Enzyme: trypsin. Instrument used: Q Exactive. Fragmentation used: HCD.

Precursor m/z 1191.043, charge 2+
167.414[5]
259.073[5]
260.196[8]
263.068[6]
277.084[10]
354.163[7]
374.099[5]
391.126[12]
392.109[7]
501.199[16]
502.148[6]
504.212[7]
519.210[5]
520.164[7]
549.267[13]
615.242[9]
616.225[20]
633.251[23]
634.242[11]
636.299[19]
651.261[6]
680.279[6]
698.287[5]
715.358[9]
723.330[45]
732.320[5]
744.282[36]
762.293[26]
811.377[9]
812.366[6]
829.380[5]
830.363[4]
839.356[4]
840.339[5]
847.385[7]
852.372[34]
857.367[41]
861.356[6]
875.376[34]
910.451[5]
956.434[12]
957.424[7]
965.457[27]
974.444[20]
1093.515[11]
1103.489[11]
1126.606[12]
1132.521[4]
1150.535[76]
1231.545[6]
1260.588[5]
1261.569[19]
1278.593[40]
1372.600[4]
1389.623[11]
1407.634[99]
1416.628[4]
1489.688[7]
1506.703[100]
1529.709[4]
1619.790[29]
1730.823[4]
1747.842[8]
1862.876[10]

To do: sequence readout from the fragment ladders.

A neutral mass of 2380.071 Da follows from the precursor at m/z 1191.043 with charge 2+.

The y series is read from the C-terminus and starts from water plus a proton (19.018):
y2 260.196: +241.178 = a gap that could be K + L/I
y4 549.267: +289.071 = a gap that could be C(+57.02) + E
y5 636.299: +87.032 = S
y6 723.330: +87.031 = S
y7 852.372: +129.042 = E
y8 965.457: +113.085 = L/I
y9 1093.515: +128.058 = Q
y10 1150.535: +57.020 = G
y11 1278.593: +128.058 = Q
y12 1407.634: +129.041 = E
y13 1506.703: +99.069 = V
y14 1619.790: +113.087 = L/I
y15 1747.842: +128.052 = Q
y16 1862.876: +115.034 = D
MH+ - last y ion: 518.20 = residues left unassigned

The b series is read from the N-terminus and starts from a proton (1.007):
b ion 519.210: +518.203 = residues left unassigned
b ion 634.242: +115.032 = D
b ion 762.293: +128.051 = Q
b ion 875.376: +113.083 = L/I
b ion 974.444: +99.068 = V
b ion 1103.489: +129.045 = E
b ion 1231.545: +128.056 = Q
b ion 1416.628: +185.083 = a gap that could be A + N, or G + Q
b ion 1529.709: +113.081 = L/I

These singly charged ions give only part of the sequence: (518.203 Da)DQLVEQGQLESS(289.071 Da)(241.178 Da). L = Leu or Ile.

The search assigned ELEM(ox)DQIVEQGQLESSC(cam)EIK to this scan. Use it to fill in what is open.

ELEM(ox) accounts for the 518.203 gap (calc. 518.205).
C(cam)E accounts for the 289.071 gap (calc. 289.073).
IK accounts for the 241.178 gap (calc. 241.179).
Peptide mass: 2380.077 Da (calculated).

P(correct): 0.99
Interpreted peaks: y13 1506.703, y12 1407.634, y10 1150.535, y6 723.330, b7-H2O 857.367, y11 1278.593, b6-H2O 744.282, b7 875.376, y7 852.372, y14 1619.790, y8 965.457, b6 762.293, b8 974.444, b5-H2O 616.225, y5 636.299, y11-NH3 1261.569, b4-H2O 501.199, y4 549.267, b8-H2O 956.434, int(M(ox)DQ) 391.126, y12-H2O 1389.623, b9 1103.489, y9 1093.515, b5 634.242, y16 1862.876, int(EM(ox)) 277.084, b7-CH4SO 811.377, y15 1747.842, y2 260.196, int(EM(ox)DQ) 520.164, b3-H2O 354.163, int(M(ox)DQI) 504.212, y13-NH3 1489.688, a7 847.385, int(EM(ox)D) 392.109, b8-NH3 957.424, b10 1231.545, int(M(ox)D) 263.068, b8-CH4SO 910.451, b4 519.210, int(EM(ox)-H2O) 259.073, int(EM(ox)D-H2O) 374.099, y11-H2O 1260.588, y10-H2O 1132.521, y15-NH3 1730.823, b13 1529.709, b12 1416.628